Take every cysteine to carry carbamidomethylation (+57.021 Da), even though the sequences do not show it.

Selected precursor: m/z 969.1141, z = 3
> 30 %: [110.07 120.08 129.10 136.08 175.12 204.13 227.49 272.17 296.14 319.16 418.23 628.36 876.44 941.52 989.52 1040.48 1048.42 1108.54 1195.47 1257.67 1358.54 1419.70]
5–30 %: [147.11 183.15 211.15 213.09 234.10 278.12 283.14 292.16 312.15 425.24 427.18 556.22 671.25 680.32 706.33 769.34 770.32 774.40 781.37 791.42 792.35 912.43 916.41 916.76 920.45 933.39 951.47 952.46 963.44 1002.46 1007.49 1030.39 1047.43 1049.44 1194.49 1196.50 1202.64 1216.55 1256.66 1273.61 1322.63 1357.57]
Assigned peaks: 110.07 is imm. H; 120.08 is imm. F; 129.10 is y1-18; 136.08 is imm. Y; 147.11 is y1; 183.15 is internal PL-28; 204.13 is y2; 211.15 is internal PL; 213.09 is internal PD; 278.12 is b3-18; 292.16 is internal YK; 296.14 is b3; 312.15 is internal PDV; 319.16 is y3; 418.23 is y4; 425.24 is internal PLVD; 427.18 is b4; 556.22 is b5; 628.36 is y6; 671.25 is b6; 770.32 is b7; 774.40 is y14(2+); 791.42 is y7; 792.35 is b13(2+); 920.45 is y16-18(2+); 933.39 is b8; 963.44 is prec-17(3+); 1007.49 is y9; 1030.39 is b9-18; 1048.42 is b9; 1049.44 is b18-17(2+); 1108.54 is y10; 1195.47 is b10; 1322.63 is y12; 1358.54 is b11; 1419.70 is y13
Peptide call: GTHMEN(deam)VYDFYKPDVTSEYPLVDGK
Match probability: 0.95
Calculated mass: 2904.3164 Da; Cleavages seen: 19 of 24; From protein: Hydroxymethylglutaryl-CoA synthase, mitochondrial (HMGCS2, Q2KIE6); Position in protein: 232-256; Neutral mass: 2904.320 Da; Order not fixed by the main ion series: G1-H3, D14-V15, S17-E18, P20-L21

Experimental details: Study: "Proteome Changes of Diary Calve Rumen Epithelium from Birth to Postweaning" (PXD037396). Sampled organism(s): Bos taurus. Recorded for this sample: strain: Holstein; material: rumen epithelium. The protease used was trypsin. Fragmentation by HCD; spectra measured on Q Exactive HF.